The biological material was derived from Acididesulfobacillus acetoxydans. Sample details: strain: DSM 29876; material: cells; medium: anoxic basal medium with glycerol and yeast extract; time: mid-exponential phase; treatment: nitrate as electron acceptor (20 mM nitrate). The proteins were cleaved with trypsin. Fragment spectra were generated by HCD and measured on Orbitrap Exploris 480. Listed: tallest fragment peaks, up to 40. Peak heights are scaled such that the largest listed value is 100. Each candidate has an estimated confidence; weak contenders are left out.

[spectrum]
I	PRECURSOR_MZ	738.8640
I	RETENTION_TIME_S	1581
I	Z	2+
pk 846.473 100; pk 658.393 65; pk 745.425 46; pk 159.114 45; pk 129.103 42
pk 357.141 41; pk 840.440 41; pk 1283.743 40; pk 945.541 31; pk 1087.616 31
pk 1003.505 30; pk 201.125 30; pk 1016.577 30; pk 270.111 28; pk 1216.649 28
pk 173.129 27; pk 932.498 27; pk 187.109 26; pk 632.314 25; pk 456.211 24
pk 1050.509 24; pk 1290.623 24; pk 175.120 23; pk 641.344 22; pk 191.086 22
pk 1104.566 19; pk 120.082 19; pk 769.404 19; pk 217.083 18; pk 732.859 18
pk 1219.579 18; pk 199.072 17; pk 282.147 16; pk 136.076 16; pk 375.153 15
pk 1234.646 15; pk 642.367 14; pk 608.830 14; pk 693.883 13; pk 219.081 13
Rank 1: SVADTYAQGVFYR
Confidence: 0.99
Molecular formula: C67H97N17O21; Error: +6.1 ppm; Cleavages seen: 7 of 12; Protein: Glutamate-ammonia ligase (DEACI_1898, A0A8S0WND1); Measured neutral mass: 1475.713 Da; Residues whose order the peaks leave open: S1-V2, D4-T5, G9-Y12
Marked peaks: imm F (120.08) | imm Y (136.08) | a2 (159.11) | y1 (175.12) | b2 (187.11) | b5-18 (456.21) | y5 (641.34) | y6 (769.40) | y7 (840.44) | y8 (1003.51) | y10 (1219.58) | y11 (1290.62)